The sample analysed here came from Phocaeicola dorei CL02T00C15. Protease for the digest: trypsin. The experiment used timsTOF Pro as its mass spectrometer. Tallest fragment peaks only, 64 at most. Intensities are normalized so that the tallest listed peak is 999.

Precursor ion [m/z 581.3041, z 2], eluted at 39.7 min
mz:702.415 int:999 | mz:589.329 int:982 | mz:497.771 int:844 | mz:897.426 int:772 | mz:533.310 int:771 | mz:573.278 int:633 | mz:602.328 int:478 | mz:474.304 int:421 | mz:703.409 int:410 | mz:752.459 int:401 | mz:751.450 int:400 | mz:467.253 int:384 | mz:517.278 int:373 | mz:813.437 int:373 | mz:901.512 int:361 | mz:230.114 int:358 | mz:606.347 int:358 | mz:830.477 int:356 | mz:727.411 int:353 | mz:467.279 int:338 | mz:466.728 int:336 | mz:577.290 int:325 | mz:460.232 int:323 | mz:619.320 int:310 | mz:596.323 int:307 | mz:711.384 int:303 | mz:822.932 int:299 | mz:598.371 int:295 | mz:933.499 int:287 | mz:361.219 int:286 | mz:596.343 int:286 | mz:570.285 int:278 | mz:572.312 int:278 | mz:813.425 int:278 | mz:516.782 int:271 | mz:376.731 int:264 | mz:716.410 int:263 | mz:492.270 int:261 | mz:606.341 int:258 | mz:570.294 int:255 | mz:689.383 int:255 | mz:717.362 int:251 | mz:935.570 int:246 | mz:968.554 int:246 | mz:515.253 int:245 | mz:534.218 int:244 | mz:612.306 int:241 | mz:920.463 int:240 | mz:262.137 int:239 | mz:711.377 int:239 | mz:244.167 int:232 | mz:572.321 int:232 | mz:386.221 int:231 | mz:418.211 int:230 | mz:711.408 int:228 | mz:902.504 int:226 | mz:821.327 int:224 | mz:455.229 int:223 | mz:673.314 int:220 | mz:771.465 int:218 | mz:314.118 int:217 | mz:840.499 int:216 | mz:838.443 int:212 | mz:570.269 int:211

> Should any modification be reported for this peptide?
Nope.

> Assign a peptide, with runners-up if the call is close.
EMAQLDISVR
Probability: 99%

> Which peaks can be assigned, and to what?
361.219 y(3)
474.304 y(4)
589.329 y(5)
702.415 y(6)
830.477 y(7)
901.512 y(8)
516.782 y(9)++
573.278 b(5)
572.312 y(5)-NH3
813.437 y(7)-NH3
314.118 b(3)-H2O

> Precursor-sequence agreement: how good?
Error +6.6 ppm vs. calculated m/z 581.3003.

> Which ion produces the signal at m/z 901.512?
Ion y(8) is the peak at m/z 901.512: the last 8 residues (AQLDISVR), charge 1+.

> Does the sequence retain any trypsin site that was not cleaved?
There are none.